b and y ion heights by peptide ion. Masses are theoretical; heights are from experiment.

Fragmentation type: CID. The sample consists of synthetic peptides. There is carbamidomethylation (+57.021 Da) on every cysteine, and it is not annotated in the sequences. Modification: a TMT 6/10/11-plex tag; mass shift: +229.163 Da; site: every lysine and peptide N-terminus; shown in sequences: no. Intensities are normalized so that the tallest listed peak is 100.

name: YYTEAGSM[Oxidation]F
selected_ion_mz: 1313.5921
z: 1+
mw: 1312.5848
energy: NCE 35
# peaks
- 393.234 = 6.0 [b1]
- 528.212 = 9.0 [y5]
- 556.297 = 25.0 [b2]
- 657.345 = 29.0 [b3]
- 758.303 = 15.0 [y7]
- 786.387 = 100.0 [b4]
- 857.424 = 91.0 [b5]
- 914.446 = 55.0 [b6]
- 921.366 = 8.0 [y8]
- 1001.478 = 93.0 [b7]
- 1148.513 = 48.0 [b8]

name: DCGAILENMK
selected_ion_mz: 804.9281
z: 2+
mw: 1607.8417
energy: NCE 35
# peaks
- 345.197 = 32.0 [b1]
- 376.276 = 41.0 [y1]
- 488.789 = 1.0 [y6^2]
- 505.228 = 18.0 [b2]
- 507.316 = 28.0 [y2]
- 524.307 = 1.0 [y7^2]
- 562.249 = 24.0 [b3]
- 621.359 = 80.0 [y3]
- 633.286 = 68.0 [b4]
- 746.370 = 80.0 [b5]
- 750.402 = 62.0 [y4]
- 859.455 = 48.0 [b6]
- 863.486 = 100.0 [y5]
- 976.570 = 45.0 [y6]
- 988.497 = 73.0 [b7]
- 1047.607 = 12.0 [y7]
- 1102.540 = 33.0 [b8]
- 1104.628 = 34.0 [y8]
- 1233.581 = 25.0 [b9]
- 1264.659 = 48.0 [y9]

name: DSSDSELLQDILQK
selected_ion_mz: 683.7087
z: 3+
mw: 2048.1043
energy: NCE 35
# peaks
- 309.213 = 1.6 [y3^2]
- 345.197 = 1.6 [b1]
- 376.276 = 77.4 [y1]
- 423.268 = 4.8 [y5^2]
- 487.298 = 17.7 [y6^2]
- 504.334 = 100.0 [y2]
- 519.261 = 3.2 [b3]
- 543.840 = 1.6 [y7^2]
- 600.382 = 14.5 [y8^2]
- 617.418 = 75.8 [y3]
- 634.288 = 11.3 [b4]
- 664.903 = 37.1 [y9^2]
- 708.419 = 3.2 [y10^2]
- 721.320 = 3.2 [b5]
- 730.502 = 12.9 [y4]
- 845.529 = 16.1 [y5]
- 850.363 = 17.7 [b6]
- 852.964 = 3.2 [y13^2]
- 963.447 = 30.6 [b7]
- 973.588 = 9.7 [y6]
- 1076.531 = 22.6 [b8]
- 1204.589 = 6.5 [b9]
- 1319.616 = 11.3 [b10]